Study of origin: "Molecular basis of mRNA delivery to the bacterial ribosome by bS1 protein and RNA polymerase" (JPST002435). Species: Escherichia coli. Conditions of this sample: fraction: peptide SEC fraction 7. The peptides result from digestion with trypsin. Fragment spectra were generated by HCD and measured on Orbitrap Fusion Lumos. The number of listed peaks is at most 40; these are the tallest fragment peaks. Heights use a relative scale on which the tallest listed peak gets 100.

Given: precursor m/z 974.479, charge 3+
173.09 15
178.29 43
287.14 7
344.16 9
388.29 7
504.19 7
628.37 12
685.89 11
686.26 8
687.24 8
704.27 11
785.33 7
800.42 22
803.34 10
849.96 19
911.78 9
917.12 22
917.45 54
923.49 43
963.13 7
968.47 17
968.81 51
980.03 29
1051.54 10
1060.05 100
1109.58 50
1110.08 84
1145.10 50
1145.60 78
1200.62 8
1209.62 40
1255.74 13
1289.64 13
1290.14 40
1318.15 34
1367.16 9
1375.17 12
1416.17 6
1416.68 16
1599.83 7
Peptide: TANGC[+57.0215]EAVC[+57.0215]IFVNDDGSRPVLEELKK, 99%
Modifications: carbamidomethylation on C5 and carbamidomethylation on C9; Formula: C123H201N35O43S2; Calculated monoisotopic mass: 2920.4059 Da; Bonds covered: 14 of 25; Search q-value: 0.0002; Protein's organism: Escherichia coli; Neutral mass: 2920.415 Da; Residues the ladder does not order: T1-A2, N13-D14, G16-E23, L24-K26
Peaks accounted for:
173.09 15 b2
178.29 43 unassigned
287.14 7 b3
344.16 9 b4
388.29 7 y3
504.19 7 b5
628.37 12 y11++
685.89 11 y12++
686.26 8 b7-H2O
687.24 8 b7-NH3
704.27 11 b7
785.33 7 b8-H2O
800.42 22 y14++
803.34 10 b8
849.96 19 y15++
911.78 9 unassigned
917.12 22 y24+++
917.45 54 y24+++ iso1
923.49 43 y16++
963.13 7 unassigned
968.47 17 precursor-H2O+++
968.81 51 precursor-NH3+++
980.03 29 y17++
1051.54 10 y18-NH3++
1060.05 100 y18++
1109.58 50 y19++
1110.08 84 y19++ iso1
1145.10 50 y20++
1145.60 78 y20++ iso1
1200.62 8 y21-H2O++
1209.62 40 y21++
1255.74 13 y11
1289.64 13 y22++
1290.14 40 unassigned
1318.15 34 y23++
1367.16 9 unassigned
1375.17 12 y24++
1416.17 6 unassigned
1416.68 16 unassigned
1599.83 7 y14